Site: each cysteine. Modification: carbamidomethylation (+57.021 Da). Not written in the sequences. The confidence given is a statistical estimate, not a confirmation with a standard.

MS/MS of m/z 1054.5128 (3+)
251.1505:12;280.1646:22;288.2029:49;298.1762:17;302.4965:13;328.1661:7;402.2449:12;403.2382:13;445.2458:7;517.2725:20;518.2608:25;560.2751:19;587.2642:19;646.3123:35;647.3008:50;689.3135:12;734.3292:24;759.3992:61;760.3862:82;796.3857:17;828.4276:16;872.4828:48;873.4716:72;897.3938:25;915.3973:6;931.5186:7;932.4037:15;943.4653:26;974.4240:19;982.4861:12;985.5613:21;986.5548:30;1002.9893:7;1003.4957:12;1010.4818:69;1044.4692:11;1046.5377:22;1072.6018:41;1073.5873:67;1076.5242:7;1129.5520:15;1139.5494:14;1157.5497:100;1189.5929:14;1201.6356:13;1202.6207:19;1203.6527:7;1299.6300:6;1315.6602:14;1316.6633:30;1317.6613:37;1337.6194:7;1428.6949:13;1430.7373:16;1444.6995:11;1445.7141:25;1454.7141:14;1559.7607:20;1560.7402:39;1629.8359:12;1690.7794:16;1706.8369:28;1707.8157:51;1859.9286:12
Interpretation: DVDKEFYLFPTVFDEN(deam)ESLLLEDNIR, high, 85% or DVDKEFYLFPTVFDENESLLLEDN(deam)IR, very low, 5%
Same sequence; the site is what is uncertain.
Mods: deamidation on N16 | Explained intensity: 57% | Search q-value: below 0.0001 | From protein: Ceruloplasmin (CP, P00450) | Location: 573-598 | Measured neutral mass: 3160.517 Da
Fragment assignments (best match): {"internal PTV-H2O": 280.1646, "y2": 288.2029, "internal PTV": 298.1762, "y3": 402.2449, "internal FPTV": 445.2458, "y4": 517.2725, "b5": 587.2642, "y5": 646.3123, "internal PTVFDE": 689.3135, "b6": 734.3292, "y6": 759.3992, "y7": 872.4828, "b7": 897.3938, "a8": 982.4861, "y8": 985.5613, "y17^2": 1002.9893, "y17^2 M+1": 1003.4957, "b8": 1010.4818, "y9": 1072.6018, "y18^2": 1076.5242, "a9": 1129.5520, "b9-H2O": 1139.5494, "b9": 1157.5497, "y10": 1201.6356, "y11-NH3": 1299.6300, "y11": 1316.6633, "y11 M+1": 1317.6613, "b11-H2O": 1337.6194, "y12-NH3": 1428.6949, "y12": 1445.7141, "b12": 1454.7141, "y13": 1560.7402, "y14-NH3": 1690.7794, "y14": 1707.8157}

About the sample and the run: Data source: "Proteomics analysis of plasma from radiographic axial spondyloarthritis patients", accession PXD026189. The sample material stems from Homo sapiens. Experimental condition: material: depleted plasma; treatment: adalimumab; clinical group: axial spondyloarthritis, responder. Proteolysis was carried out with trypsin. Data were collected on Q Exactive HF.